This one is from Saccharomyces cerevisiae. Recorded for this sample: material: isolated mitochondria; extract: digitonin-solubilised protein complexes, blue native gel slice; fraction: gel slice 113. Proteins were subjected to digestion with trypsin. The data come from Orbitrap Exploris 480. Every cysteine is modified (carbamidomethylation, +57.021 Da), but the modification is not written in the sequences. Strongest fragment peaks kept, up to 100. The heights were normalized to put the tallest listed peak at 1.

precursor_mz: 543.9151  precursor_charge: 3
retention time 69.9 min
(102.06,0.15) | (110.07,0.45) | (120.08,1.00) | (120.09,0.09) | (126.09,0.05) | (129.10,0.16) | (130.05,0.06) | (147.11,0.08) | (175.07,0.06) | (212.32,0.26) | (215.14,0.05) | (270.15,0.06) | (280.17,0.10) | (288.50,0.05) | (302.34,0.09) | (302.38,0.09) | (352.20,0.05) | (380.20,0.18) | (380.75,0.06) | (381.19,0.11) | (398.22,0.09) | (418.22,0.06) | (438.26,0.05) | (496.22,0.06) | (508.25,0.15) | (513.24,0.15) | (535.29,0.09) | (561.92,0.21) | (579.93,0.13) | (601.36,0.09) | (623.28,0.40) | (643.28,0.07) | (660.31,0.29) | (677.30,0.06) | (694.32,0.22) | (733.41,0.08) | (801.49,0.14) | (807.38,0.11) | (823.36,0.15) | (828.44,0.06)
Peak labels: y1 +K 147.11; y3 +NH 398.22; y4 +D 513.24; y5 +F 660.31; y6 +F 807.38; b1 +[Formyl]-T 130.05; b3 +LH 380.20; b4 +Q 508.25; b5 +D 623.28; b6 +A 694.32; b7 +E 823.36; y1-H2O 129.10; y3-NH3 381.19; y4-NH3 496.22; b6-NH3 677.30; a1 102.06; a2 215.14; a3 352.20; immonium H 110.07; immonium F 120.08
Best candidate: [Formyl]-TLHQDAEFFDNHK (0.80)
Neutral mass: 1628.723 Da